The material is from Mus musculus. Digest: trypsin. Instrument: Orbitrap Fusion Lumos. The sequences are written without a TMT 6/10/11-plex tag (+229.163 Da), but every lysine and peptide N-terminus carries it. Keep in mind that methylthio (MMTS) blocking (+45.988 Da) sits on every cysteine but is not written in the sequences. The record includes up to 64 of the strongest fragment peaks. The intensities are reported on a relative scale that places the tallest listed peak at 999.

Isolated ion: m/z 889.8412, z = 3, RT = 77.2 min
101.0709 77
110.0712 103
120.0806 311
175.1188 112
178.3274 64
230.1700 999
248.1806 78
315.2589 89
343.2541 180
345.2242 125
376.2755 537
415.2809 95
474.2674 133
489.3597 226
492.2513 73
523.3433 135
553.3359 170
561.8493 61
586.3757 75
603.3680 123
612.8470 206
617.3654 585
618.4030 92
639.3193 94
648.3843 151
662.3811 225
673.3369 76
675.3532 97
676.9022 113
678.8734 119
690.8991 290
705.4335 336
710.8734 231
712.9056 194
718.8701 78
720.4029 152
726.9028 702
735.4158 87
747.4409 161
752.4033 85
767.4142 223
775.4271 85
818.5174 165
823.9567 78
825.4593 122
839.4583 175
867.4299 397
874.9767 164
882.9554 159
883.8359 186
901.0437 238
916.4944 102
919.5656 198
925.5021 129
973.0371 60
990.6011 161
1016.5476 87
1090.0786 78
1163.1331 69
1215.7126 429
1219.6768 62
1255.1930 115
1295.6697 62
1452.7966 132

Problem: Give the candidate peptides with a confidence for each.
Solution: LCFLDKVEPQATISEIK
Confidence: 0.99

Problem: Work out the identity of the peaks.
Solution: 101.0709: imm. Q, 120.0806: imm. F, 230.1700: intact tag, 315.2589: a1, 343.2541: b1, 376.2755: y1, 489.3597: y2, 492.2513: b2, 586.3757: int LDK, 612.8470: b6++, 618.4030: y3, 639.3193: b3, 662.3811: b7++, 705.4335: y4, 726.9028: b8++, 752.4033: b4, 775.4271: b9++, 818.5174: y5, 839.4583: b10++, 867.4299: b5, 874.9767: b11++, 883.8359: parent-H2O+++, 901.0437: y12++, 916.4944: b12-H2O++, 919.5656: y6, 925.5021: b12++, 973.0371: b13-H2O++, 990.6011: y7, 1016.5476: b14-H2O++, 1090.0786: b15++, 1163.1331: y16++, 1215.7126: y9, 1452.7966: b8

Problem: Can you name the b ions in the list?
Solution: b1, b2, b3, b4, b5, b6, b7, b8, b9, b10, b11, b12 and b15.

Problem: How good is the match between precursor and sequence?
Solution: Error +0.8 ppm vs. calculated m/z 889.8405.

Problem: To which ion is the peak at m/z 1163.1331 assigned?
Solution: The identity of the m/z 1163.1331 peak is y16++: the last 16 residues (CFLDKVEPQATISEIK), charge 2+.

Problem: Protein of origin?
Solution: Very-long-chain enoyl-CoA reductase (Tecr, Q9CY27), residues 17 to 33.